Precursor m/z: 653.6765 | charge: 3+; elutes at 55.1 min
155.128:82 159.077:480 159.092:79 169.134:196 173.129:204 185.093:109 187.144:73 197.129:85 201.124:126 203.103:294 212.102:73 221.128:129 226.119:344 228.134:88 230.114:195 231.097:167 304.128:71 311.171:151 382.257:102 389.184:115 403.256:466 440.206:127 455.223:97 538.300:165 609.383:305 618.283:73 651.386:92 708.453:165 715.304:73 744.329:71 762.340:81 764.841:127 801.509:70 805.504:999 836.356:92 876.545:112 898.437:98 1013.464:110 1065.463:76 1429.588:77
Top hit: TGAPQYGSYGTAPVNLNIK(+8.01)
ID confidence: 99%
PTMs: a heavy SILAC label on K19
Chemical formula: C81[13C]6H135N21[15N]2O28
Error: +4.5 ppm
Bond coverage: 11 of 18
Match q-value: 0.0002
Measured neutral mass: 1958.008 Da
Order not fixed by the main ion series: T1-G2, P4-Q5, G7-S8, Y9-T11, N15-L16, N17-I18
Fragment ions: y1 +K(+8.01) at 155.128, y3 +NI at 382.257, y5 +NL at 609.383, y6 +V at 708.453, y7 +P at 805.504, y7^2+ at 403.256, y8 +A at 876.545, b2 +TG at 159.077, b3 +A at 230.114, b5 +PQ at 455.223, b6 +Y at 618.283, b8 +GS at 762.340, b3-18 at 212.102, b8-18 at 744.329, b11-18 at 1065.463, PV-28 internal at 169.134, PV internal at 197.129, PQ internal at 226.119, NL internal at 228.134, PVN internal at 311.171, PQY internal at 389.184, PVNLN internal at 538.300, PVNLNI internal at 651.386

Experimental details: The biological source of the sample is Homo sapiens. For digestion, trypsin was used. Precursors were fragmented using HCD; instrument: Q Exactive Plus.